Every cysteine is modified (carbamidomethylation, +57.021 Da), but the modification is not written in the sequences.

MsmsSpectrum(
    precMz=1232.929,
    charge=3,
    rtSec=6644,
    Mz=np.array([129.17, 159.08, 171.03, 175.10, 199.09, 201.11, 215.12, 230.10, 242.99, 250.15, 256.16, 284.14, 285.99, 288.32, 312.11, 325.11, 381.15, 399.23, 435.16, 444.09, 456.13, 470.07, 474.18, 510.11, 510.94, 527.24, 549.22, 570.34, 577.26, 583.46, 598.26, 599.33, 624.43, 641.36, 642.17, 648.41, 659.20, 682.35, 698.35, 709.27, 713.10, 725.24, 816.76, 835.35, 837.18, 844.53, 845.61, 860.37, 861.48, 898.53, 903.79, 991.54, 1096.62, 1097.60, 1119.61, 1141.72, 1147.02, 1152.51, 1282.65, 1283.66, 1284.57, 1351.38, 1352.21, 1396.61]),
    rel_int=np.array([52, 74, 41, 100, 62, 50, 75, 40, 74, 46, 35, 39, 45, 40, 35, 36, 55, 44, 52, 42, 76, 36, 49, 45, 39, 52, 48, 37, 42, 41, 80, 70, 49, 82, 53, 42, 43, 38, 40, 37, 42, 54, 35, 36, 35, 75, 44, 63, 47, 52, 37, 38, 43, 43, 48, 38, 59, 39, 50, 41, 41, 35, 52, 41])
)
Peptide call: ELPTSLGNALESM(+15.99)ENSELVAEALGEHVFDYFLR
Reliability: fairly high
Modifications: oxidation on M13
Backbone bonds with an ion: 12 of 32
From protein: Glutamine synthetase (glnA, A0R083)
Location: 390-422
Protein's organism: Mycolicibacterium smegmatis
Residues the ladder does not order: E1-L2, P3-L6, N8-L10, E11-L23, G24-E25, H26-V27
Assigned peaks: y1 (175.10); a2 (215.12); b2 (242.99); y2 (288.32); a3 (312.11); y3 (435.16); y4 (598.26); b6 (641.36); b7 (698.35); y5 (713.10); y6 (860.37); y8 (1096.62); y31³⁺ (1152.51); y10 (1282.65); y10+i (1283.66); y23²⁺ (1351.38)

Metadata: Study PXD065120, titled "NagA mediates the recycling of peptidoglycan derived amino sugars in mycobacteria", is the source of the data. The specimen is from Mycolicibacterium smegmatis. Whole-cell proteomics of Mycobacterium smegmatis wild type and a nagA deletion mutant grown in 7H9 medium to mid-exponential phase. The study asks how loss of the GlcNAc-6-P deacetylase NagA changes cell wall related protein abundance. Digestion of the proteins employed trypsin. Data were collected on Orbitrap Fusion. Fragments were measured at unit resolution, so match them within 0.5 m/z.